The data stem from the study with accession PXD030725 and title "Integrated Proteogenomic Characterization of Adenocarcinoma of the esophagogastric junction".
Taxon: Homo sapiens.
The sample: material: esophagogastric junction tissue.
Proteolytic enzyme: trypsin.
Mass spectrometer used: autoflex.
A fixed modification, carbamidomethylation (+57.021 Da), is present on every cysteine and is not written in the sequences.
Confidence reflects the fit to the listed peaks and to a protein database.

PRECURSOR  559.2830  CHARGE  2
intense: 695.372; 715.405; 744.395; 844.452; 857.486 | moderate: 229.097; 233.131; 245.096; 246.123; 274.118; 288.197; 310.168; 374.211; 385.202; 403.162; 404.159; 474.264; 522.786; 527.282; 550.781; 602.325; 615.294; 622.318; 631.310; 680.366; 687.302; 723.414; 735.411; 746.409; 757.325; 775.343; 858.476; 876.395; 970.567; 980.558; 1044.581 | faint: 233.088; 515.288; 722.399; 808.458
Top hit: CLELQGELR
Confidence: 0.99
Modified residues: only the fixed ones | Formula: C46H80N14O16S | Matched intensity: 35% | Bond coverage: 5 of 8 | Protein: Rho GTPase-activating protein 4 (ARHGAP4, P98171) | Order not shown by the fragments: C1-L2, G6-E7, L8-R9
Ions assigned:
288.197,y2
474.264,y4
602.325,y5
715.405,y6
844.452,y7
274.118,b2
403.162,b3
246.123,a2
550.781,prec-NH3^2
Probable co-eluting peptide: M(ox)ILLEVNNR (2+), giving b3 374.211, y5 631.310, y6 744.395, y8 970.567